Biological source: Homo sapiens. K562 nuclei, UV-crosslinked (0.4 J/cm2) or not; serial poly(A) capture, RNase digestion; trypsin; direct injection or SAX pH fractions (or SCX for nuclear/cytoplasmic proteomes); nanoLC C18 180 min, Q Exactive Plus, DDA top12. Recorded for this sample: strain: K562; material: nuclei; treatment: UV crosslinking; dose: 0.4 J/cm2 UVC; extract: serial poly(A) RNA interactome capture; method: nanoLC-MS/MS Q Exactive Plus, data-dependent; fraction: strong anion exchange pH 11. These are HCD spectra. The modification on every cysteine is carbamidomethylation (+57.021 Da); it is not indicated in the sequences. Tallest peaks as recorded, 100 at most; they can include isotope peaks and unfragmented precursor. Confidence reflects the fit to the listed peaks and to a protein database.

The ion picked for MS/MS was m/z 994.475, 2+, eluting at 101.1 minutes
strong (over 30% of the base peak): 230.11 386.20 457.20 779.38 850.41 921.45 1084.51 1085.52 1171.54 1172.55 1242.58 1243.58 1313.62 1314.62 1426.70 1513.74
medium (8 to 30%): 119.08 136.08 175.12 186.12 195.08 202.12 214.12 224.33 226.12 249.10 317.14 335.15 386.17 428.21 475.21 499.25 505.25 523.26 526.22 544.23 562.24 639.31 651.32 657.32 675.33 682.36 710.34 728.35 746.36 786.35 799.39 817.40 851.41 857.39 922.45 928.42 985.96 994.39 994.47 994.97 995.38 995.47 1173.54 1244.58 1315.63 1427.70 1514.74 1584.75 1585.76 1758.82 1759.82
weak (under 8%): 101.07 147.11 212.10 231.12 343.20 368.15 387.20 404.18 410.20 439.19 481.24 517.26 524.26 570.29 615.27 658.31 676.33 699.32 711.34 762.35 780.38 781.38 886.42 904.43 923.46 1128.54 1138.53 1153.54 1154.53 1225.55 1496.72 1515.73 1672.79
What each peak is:
y4: 386.20
y5 +H: 523.26
y6 +Q: 651.32
y7 +Q: 779.38
y8 +A: 850.41
y9 +A: 921.45
y10 +Y: 1084.51
y11 +S: 1171.54
y12 +A: 1242.58
y13 +A: 1313.62
y13^2+: 657.32
y14 +L: 1426.70
y15 +S: 1513.74
y18 +SSA: 1758.82
b2 +TQ: 230.11
b3 +S: 317.14
b4 +S: 404.18
b5 +A: 475.21
b6 +S: 562.24
b7 +L: 675.33
b8 +A: 746.36
b9 +A: 817.40
b10 +S: 904.43
b12 +YA: 1138.53
y7-NH3: 762.35
y11-H2O: 1153.54
y12-NH3: 1225.55
b2-H2O: 212.10
b4-H2O: 386.17
b5-H2O: 457.20
b6-H2O: 544.23
b8-H2O: 728.35
b9-H2O: 799.39
b10-H2O: 886.42
a2: 202.12
parent-NH3^2+: 985.96
parent^2+: 994.47
internal-PQ: 226.12
internal-ASLA: 343.20
immonium Q: 101.07
immonium Y: 136.08
b2 isotope: 231.12
y4 isotope: 387.20
y5 isotope: 524.26
b7 isotope: 676.33
y7 isotope: 780.38
y7 2nd isotope: 781.38
y8 isotope: 851.41
y9 isotope: 922.45
y9 2nd isotope: 923.46
parent^2+ isotope: 994.97
parent^2+ 2nd isotope: 995.47
y10 isotope: 1085.52
y11 isotope: 1172.55
y11 2nd isotope: 1173.54
y12 isotope: 1243.58
y12 2nd isotope: 1244.58
y13 isotope: 1314.62
y13 2nd isotope: 1315.63
y14 isotope: 1427.70
y15 isotope: 1514.74
y15 2nd isotope: 1515.73
y18 isotope: 1759.82
Candidate: TQSSASLAASYAAQQHPQAA
Assignment confidence: 0.99
Alternative assignments: none
Modified residues: none
Elemental formula: C83H130N26O31
Matched intensity: 78%
Organism: Homo sapiens
Measured neutral mass: 1986.935 Da